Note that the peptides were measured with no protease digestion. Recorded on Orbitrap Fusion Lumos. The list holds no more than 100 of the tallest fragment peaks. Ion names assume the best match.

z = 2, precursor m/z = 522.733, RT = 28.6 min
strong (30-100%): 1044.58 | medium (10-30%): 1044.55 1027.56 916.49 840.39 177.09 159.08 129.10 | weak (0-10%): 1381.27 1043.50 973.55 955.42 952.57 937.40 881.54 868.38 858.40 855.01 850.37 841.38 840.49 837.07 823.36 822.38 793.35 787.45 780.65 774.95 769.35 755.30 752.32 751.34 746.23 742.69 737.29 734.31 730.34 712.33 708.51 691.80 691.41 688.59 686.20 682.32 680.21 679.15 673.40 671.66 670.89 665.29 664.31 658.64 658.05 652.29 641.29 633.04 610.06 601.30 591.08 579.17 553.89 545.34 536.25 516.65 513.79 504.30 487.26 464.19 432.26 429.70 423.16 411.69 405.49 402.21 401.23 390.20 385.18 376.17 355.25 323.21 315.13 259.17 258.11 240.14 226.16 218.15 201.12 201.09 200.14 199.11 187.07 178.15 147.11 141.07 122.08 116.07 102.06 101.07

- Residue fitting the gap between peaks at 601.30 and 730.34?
  Difference 129.04, in line with glutamate (E) (residue mass 129.04).

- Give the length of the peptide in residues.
  The peptide is 10 residues long.

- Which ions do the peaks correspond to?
  177.09 (y2); 601.30 (y6); 730.34 (y7); 858.40 (y8); 429.70 (y8 2+); 187.07 (b2); 315.13 (b3); 755.30 (b7); 868.38 (b8); 955.42 (b9); 712.33 (y7-H2O); 840.39 (y8-H2O); 841.38 (y8-NH3); 737.29 (b7-H2O); 850.37 (b8-H2O); 937.40 (b9-H2O); 159.08 (a2); 101.07 (Q immonium); 102.06 (E immonium)

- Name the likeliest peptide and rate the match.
  GEQESHSLSA
Posterior probability: 99%
Close rivals: none in contention